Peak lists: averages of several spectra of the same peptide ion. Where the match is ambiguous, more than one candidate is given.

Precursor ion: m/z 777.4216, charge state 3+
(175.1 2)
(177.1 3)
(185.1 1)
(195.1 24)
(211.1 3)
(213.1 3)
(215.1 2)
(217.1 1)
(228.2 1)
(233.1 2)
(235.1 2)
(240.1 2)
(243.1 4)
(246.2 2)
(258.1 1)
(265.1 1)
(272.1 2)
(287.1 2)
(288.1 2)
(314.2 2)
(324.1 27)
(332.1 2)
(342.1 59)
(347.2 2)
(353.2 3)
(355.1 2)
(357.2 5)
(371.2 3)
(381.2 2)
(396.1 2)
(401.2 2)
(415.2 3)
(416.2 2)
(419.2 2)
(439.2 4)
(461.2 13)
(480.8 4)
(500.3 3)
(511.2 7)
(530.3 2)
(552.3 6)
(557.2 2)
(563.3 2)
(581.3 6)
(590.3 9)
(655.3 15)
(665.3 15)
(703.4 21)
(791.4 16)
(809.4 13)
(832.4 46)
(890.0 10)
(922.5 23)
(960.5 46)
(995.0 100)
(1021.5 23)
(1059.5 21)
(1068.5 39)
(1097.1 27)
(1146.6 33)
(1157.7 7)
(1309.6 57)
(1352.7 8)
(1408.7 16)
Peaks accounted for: 175.1: y1; 246.2: y2; 347.2: y3; 461.2: y4; 590.3: y5; 703.4: y6; 832.4: y7; 960.5: y8; 480.8: y8^2; 1059.5: y9; 1146.6: y10; 1309.6: y11; 655.3: y11^2; 1408.7: y12; 890.0: y16^2; 995.0: y18^2; 1068.5: y19^2; 1097.1: y20^2; 195.1: b2; 342.1: b3; 439.2: b4; 552.3: b5; 665.3: b6; 809.4: b8; 922.5: b9; 1021.5: b10; 511.2: b10^2; 177.1: b2-H2O; 324.1: b3-H2O; 791.4: b8-H2O; 1352.7: b13-H2O; 314.2: a3
Putative peptide: HGFPLIGSLVYSVKEIENTAR
Certainty: 0.99
Next best: none
Modified residues: none
Elemental formula: C106H168N28O31
Intensity explained: 90%
Stretches of unproven order: G7-S8

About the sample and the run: The biological source of the sample is Rattus norvegicus. Fragmentation = CID. MS2 resolution: low (0.5 m/z tolerance).